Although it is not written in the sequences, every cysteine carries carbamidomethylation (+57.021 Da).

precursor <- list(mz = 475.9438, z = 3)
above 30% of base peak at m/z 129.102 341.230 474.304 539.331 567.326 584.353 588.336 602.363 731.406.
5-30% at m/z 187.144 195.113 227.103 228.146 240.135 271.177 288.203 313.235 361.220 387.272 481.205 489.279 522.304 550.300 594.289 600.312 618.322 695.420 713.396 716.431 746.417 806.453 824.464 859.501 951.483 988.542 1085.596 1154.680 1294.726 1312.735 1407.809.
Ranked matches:
1. RALPEKEQSVRL - firm
Modifications: none; Molecular formula: C61H108N20O19; Monoisotopic mass: 1424.8100 Da; Bond coverage: 10 of 11; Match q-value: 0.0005; Source protein: ATP-dependent Clp protease ATP-binding subunit clpX-like, mitochondrial (CELE_D2030.2, P90788); Residues: 244-255; Neutral mass: 1424.810 Da
Peak identities: 227.10: int PE, 228.15: b2, 271.18: y2-NH3, 288.20: y2, 313.24: a3, 341.23: b3, 387.27: y3, 474.30: y4, 539.33: a5, 550.30: b5-NH3, 567.33: b5, 584.35: y5-H2O, 602.36: y5, 695.42: b6, 713.40: y6-H2O, 731.41: y6, 806.45: b7-H2O, 824.46: b7, 859.50: y7, 988.54: y8, 1085.60: y9, 1294.73: b11

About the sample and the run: The sample was sourced from Caenorhabditis elegans. Sample details: strain: syp-4::ha(ie29); gfp::cosa-1(meIs8); genotype: HA-tagged SYP-4, GFP-tagged COSA-1; material: meiotic nuclei from germline; time: young adult (48 hours after L1); medium: peptone-enriched nematode growth medium with E. coli OP50; treatment: bait: anti-HA antibody (SYP-4::HA); extract: anti-HA immunoprecipitation, in-gel digestion. Proteolysis was carried out with chymotrypsin.